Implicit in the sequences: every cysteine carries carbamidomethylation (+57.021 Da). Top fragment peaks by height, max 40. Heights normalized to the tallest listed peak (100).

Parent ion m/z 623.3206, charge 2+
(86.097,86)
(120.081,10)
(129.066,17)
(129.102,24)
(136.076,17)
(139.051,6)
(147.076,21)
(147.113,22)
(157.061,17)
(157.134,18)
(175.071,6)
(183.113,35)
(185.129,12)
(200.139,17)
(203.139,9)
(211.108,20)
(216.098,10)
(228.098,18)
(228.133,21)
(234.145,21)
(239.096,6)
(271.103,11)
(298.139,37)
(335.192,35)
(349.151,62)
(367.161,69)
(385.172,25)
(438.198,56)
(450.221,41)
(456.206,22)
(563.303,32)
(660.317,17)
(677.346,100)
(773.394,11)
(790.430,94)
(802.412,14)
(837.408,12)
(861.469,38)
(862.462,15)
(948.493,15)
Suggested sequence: [-17.0265]-QVSSALNLDTSK
Est. probability: 99%
Calculated monoisotopic mass: 1244.6248 Da
Precursor error: +1.4 ppm
Explained intensity: 82%
From protein: Neuroblast differentiation-associated protein AHNAK (AHNAK, Q09666)
Position in protein: 5601-5612
Organism: Homo sapiens
Measured neutral mass: 1244.627 Da
Order taken from the database: Q1-V2
Peak identities: immonium L/I 86.097, y1-H2O 129.102, internal SS-CO 147.076, y1 147.113, internal SS-H2O 157.061, internal AL-CO 157.134, internal SS 175.071, a2 183.113, internal AL 185.129, internal LN-CO 200.139, b2 211.108, internal LN 228.133, y2 234.145, b3 298.139, y3 335.192, b4-H2O 367.161, b4 385.172, b5-H2O 438.198, y4 450.221, b5 456.206, y5 563.303, y6-NH3 660.317, y6 677.346, y7-NH3 773.394, y7 790.430, y8 861.469, y9 948.493

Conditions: The sample was taken from Homo sapiens. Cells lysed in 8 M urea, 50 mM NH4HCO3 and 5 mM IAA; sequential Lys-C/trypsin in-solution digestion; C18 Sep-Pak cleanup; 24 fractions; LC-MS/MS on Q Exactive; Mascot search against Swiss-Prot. Sample conditions: run type: fraction series; strain: MHCC97H; material: cells; health: hepatocellular carcinoma; method: Q Exactive, data-dependent LC-MS/MS; fraction: fraction 3. Frag. method: HCD.